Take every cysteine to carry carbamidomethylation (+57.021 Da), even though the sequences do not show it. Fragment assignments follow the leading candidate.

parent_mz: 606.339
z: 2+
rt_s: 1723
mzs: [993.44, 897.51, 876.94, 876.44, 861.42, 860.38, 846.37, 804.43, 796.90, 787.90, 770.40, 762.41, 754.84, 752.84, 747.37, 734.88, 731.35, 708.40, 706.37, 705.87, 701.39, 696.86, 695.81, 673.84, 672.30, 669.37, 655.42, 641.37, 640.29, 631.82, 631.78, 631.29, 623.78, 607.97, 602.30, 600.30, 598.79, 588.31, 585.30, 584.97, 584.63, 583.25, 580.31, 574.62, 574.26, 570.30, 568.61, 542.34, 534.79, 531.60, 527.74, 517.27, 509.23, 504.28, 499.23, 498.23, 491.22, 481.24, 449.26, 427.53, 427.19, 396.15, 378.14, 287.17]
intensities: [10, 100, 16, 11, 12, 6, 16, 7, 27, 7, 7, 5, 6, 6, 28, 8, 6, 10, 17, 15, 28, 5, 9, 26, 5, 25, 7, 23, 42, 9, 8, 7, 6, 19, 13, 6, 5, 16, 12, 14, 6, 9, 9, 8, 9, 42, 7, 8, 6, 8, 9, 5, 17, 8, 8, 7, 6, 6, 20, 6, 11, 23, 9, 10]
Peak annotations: y5 517.27, y6 +A 588.31, y7 +I 701.39, y9 +PV 897.51, y9^2+ 449.26, y6-H2O 570.30
Best match: GTGVPVIADGGIR
Reliability: 90%
Mods: none | Molecular formula: C52H90N16O17 | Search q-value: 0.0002 | Precursor neutral mass: 1210.663 Da | Order not shown by the fragments: G1-V4, P5-V6, D9-R13
Another precursor seems to contribute: EEHIPVLIHVNELTQPQGHSTSGSHER, charge 5, m/z 607.10; its peaks: b3 396.15, b4 509.23, y6 672.30, y8 860.38

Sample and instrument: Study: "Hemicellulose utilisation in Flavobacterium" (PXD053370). The sample analysed here came from Flavobacterium sp. F52. Conditions of this sample: material: whole cells; medium: minimal A medium with glucose. Enzyme used for proteolysis: trypsin. Mass spectrometer: Orbitrap Fusion.